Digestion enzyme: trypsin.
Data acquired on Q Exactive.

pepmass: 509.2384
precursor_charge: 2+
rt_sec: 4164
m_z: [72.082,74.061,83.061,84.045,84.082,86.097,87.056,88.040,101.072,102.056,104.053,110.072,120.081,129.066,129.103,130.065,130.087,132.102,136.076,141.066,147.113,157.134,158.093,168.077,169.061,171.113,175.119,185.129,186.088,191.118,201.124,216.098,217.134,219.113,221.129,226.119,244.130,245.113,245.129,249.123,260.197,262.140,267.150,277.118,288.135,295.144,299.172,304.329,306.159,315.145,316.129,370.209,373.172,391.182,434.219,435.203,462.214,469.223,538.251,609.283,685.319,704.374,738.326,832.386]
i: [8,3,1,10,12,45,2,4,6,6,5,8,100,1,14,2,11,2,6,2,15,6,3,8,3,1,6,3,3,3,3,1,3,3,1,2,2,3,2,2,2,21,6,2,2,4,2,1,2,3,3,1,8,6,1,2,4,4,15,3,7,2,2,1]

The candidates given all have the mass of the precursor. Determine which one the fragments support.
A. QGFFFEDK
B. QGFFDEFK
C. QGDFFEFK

QGFFFEDK, listed as A. Matched b and y ions stand at 7 for A, 5 for B and 3 for C.

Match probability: 0.99
Assignments: 147.113 is y1 +K; 262.140 is y2 +D; 391.182 is y3 +E; 538.251 is y4 +F; 685.319 is y5 +F; 832.386 is y6 +F; 186.088 is b2 +QG; 129.103 is y1-H2O; 130.087 is y1-NH3; 244.130 is y2-H2O; 245.113 is y2-NH3; 373.172 is y3-H2O; 168.077 is b2-H2O; 169.061 is b2-NH3; 315.145 is b3-H2O; 316.129 is b3-NH3; 462.214 is b4-H2O; 609.283 is b5-H2O; 738.326 is b6-H2O; 101.072 is a1; 158.093 is a2; 249.123 is int FE-CO; 267.150 is int FF-CO; 277.118 is int FE; 295.144 is int FF; 84.045 is imm E-H2O; 84.082 is imm K-NH3; 88.040 is imm D; 102.056 is imm E; 120.081 is imm F